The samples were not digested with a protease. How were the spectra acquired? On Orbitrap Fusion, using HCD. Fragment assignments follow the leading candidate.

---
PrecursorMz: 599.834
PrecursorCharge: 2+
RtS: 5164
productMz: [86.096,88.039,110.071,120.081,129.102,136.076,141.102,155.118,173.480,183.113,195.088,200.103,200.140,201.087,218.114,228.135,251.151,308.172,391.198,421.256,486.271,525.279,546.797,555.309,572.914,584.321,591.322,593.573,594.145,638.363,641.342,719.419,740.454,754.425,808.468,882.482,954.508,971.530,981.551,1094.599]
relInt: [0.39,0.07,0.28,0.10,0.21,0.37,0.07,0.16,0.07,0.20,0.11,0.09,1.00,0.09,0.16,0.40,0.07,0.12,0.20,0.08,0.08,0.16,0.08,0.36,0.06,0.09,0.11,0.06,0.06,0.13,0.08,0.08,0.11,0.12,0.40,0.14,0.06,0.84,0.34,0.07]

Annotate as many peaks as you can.
218.11: y2, 525.28: y5, 638.36: y6, 808.47: y8, 971.53: y9, 486.27: y9^2+, 228.14: b2, 391.20: b3, 981.55: b9, 555.31: b10^2+, 200.10: y2-H2O, 201.09: y2-NH3, 954.51: y9-NH3, 546.80: b10-NH3^2+, 200.14: a2, 591.32: parent-NH3^2+, 195.09: internal-HG, 251.15: internal-LH, 308.17: internal-LHG, 421.26: internal-GLLH, 86.10: immonium L/I, 110.07: immonium H, 136.08: immonium Y

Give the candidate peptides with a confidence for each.
NLYGLLHGLQA (confidence 0.99)

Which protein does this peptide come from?
Rho guanine nucleotide exchange factor 2 (ARHGEF2, Q92974), residues 744 to 754.

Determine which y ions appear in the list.
y2, y5, y6, y8 and y9.